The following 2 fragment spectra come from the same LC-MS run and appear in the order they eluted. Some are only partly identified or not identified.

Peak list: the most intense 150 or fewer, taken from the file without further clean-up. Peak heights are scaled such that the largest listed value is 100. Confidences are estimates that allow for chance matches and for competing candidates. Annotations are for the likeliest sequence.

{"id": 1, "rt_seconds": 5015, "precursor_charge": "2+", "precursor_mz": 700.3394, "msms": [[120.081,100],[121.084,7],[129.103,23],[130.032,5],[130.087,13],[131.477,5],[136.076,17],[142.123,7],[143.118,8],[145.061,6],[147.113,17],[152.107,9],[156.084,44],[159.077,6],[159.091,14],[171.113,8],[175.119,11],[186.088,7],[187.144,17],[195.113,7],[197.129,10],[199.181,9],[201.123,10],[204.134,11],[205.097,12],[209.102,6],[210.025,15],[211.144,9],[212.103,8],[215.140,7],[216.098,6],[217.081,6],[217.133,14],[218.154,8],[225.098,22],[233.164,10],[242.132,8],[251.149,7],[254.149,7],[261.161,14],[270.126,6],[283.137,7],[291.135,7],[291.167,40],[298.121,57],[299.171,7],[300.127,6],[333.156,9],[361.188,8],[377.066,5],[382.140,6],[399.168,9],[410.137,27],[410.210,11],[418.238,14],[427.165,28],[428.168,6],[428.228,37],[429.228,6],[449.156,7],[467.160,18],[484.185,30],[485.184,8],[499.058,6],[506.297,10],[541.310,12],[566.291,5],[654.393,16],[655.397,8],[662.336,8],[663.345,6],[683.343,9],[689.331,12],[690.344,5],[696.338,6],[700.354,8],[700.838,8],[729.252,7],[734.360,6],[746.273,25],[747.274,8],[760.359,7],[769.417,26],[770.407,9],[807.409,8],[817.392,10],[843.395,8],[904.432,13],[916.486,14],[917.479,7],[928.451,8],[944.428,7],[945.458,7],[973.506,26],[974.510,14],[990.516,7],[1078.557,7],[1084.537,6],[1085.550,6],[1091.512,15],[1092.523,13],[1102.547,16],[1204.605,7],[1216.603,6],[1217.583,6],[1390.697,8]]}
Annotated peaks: nothing assigned
Plausible peptides: unknown
Precursor neutral mass: 1398.664 Da

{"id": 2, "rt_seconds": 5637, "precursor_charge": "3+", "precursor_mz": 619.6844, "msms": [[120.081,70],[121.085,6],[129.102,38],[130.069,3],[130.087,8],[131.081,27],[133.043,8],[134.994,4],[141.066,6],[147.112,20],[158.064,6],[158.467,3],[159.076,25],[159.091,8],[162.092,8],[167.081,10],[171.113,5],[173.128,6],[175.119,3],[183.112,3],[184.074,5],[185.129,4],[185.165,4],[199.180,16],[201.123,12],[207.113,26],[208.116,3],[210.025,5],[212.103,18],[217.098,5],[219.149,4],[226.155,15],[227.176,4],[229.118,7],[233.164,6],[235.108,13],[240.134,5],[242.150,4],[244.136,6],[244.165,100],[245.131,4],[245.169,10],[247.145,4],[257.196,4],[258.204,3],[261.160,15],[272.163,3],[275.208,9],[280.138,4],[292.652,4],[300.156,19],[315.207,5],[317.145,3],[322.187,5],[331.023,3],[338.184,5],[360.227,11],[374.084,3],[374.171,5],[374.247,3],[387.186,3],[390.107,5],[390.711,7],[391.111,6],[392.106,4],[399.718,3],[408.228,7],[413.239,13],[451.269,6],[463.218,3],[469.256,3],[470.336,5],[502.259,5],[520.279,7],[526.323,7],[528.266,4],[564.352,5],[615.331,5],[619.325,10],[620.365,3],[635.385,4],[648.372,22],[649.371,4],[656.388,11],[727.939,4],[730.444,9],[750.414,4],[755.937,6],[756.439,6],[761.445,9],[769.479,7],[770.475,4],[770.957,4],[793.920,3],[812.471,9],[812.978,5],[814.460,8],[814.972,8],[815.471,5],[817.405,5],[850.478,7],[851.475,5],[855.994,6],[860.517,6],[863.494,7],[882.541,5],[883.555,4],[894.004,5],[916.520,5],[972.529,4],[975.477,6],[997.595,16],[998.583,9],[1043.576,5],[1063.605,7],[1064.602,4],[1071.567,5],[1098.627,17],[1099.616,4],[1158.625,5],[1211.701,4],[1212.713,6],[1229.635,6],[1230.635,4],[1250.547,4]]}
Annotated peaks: nothing assigned
Plausible peptides: unassigned
Precursor neutral mass: 1856.031 Da

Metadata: This sample is of Homo sapiens origin. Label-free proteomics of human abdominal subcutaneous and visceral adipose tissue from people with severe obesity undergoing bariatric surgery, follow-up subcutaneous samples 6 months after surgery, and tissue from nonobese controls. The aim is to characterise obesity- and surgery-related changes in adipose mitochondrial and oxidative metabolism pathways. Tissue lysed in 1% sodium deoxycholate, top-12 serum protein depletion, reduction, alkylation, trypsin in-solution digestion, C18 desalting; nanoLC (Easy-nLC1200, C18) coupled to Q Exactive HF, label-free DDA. The sample: material: subcutaneous abdominal adipose tissue; clinical group: morbid obesity; time: baseline (at surgery). Enzyme: trypsin. Fragmentation by HCD; spectra measured on Q Exactive HF.